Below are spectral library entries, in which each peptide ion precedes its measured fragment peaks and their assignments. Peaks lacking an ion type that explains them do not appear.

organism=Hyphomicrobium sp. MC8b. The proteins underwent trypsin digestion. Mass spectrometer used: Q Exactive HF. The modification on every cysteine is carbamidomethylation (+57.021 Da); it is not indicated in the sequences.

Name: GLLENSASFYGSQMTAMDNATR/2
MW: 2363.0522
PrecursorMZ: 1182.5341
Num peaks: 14
175.119 16 y1
243.134 51 internal LE
276.167 14 y2
284.195 14 b3
357.176 12 internal LEN
461.245 100 y4
707.311 23 y6
778.350 22 y7
879.393 23 y8
1225.532 14 y11
1282.565 95 y12
1445.605 60 y13
1592.664 41 y14
1679.691 51 y15
Posterior probability: 99%

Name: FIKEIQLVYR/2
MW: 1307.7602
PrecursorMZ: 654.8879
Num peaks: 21
101.072 21 imm. Q
120.081 99 imm. F
136.075 7 imm. Y
175.119 34 y1
233.165 66 a2
242.149 14 internal IQ
242.186 4 internal IK
261.161 5 b2
321.155 10 y2-17
338.182 15 y2
437.252 12 y3
516.294 7 y8-17^2
518.295 14 b4
524.809 25 y8^2
550.336 14 y4
678.394 38 y5
791.478 60 y6
902.502 5 y7-18
920.519 100 y7
1031.582 4 y8-17
1048.614 76 y8
Posterior probability: 99%

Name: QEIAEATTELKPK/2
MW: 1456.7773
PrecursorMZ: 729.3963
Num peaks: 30
101.071 12 a1
129.102 100 y1-18
130.087 8 y1-17
147.112 13 y1
185.128 9 internal IA
201.087 30 internal AE
226.156 25 y2-18
230.112 49 a2
240.099 54 b2-18
241.081 15 b2-17
242.186 30 internal LK
244.166 82 y2
258.108 75 b2
332.145 12 internal TTE
353.181 32 b3-18
354.163 65 b3-17
371.193 15 b3
372.261 33 y3
424.217 10 b4-18
425.205 13 b4-17
445.229 10 internal TTEL
485.342 15 y4
553.263 10 b5-18
554.253 14 b5-17
715.429 9 y6
816.487 17 y7
887.515 33 y8
955.438 17 b9-18
1016.570 28 y9
1087.596 36 y10
Posterior probability: 99%

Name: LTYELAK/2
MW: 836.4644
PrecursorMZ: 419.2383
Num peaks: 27
74.060 2 imm. T
84.044 1 imm. E-18
84.081 9 imm. K-17
86.097 100 imm. L/I
102.055 1 imm. E
129.102 12 y1-18
130.086 7 y1-17
136.076 15 imm. Y
147.112 13 y1
157.133 5 internal LA-28
185.128 2 internal LA
187.144 16 a2
197.129 2 b2-18
200.139 4 y2-18
215.139 6 b2
218.149 17 y2
237.123 12 internal TY-28
247.108 4 internal TY-18
265.117 12 internal TY
293.112 17 internal YE
331.233 12 y3
394.161 9 internal TYE
406.193 7 internal YEL
442.264 4 y4-18
460.276 5 y4
623.338 6 y5
724.383 4 y6
Posterior probability: 99%

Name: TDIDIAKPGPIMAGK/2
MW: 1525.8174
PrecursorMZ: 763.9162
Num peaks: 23
129.102 55 y1-18
147.113 7 y1
155.080 5 internal PG
186.123 6 y2-18
189.088 9 a2
200.138 9 internal AK
201.123 19 internal DI-28
204.135 30 y2
217.082 63 b2
229.118 21 internal DI
275.171 17 y3
330.166 17 b3
344.143 8 internal DID
365.219 20 internal PGPI
406.212 19 y4
427.183 10 b4-18
445.193 56 b4
496.260 19 b10-17^2
567.299 15 internal PGPIMA
770.423 100 y8
898.518 17 y9
969.553 28 y10
1197.663 17 y12
Posterior probability: 99%